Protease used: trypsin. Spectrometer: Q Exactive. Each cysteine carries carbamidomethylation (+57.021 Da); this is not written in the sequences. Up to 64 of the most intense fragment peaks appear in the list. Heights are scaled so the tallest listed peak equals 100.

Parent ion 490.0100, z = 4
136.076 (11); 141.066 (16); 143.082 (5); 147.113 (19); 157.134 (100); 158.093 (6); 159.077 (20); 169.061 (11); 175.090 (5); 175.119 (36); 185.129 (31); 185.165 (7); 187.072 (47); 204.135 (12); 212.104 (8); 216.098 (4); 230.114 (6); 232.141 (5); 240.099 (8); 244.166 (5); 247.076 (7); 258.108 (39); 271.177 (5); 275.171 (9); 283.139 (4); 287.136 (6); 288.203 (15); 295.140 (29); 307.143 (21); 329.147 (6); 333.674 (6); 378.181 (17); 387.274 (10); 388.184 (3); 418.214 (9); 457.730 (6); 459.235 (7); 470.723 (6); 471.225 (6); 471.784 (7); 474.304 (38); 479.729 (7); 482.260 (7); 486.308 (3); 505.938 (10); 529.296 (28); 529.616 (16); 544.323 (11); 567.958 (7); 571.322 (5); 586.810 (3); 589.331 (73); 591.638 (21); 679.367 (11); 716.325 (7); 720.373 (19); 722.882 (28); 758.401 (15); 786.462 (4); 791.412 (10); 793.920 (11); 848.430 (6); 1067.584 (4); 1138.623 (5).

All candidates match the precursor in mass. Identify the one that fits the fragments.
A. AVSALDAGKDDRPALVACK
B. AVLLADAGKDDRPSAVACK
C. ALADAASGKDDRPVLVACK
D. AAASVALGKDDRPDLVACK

It is C, ALADAASGKDDRPVLVACK. Matched b and y ion counts: 3 for A, 3 for B, 17 for C and 4 for D.

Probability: 99%
Annotation: 147.113 [y1], 157.134 [a2], 185.129 [b2], 212.104 [int AAS-18], 216.098 [int ASG], 230.114 [int AAS], 258.108 [int ADA], 287.136 [int AASG], 307.143 [y2], 329.147 [int ADAA], 378.181 [y3], 388.184 [int SGKD], 471.784 [y8^2], 482.260 [y13^3], 505.938 [y14^3], 529.296 [y9^2], 529.616 [y15^3], 567.958 [y16^3], 586.810 [y10^2], 591.638 [y17^3], 679.367 [y12^2], 722.882 [y13^2], 758.401 [y14^2], 786.462 [y7], 793.920 [y15^2]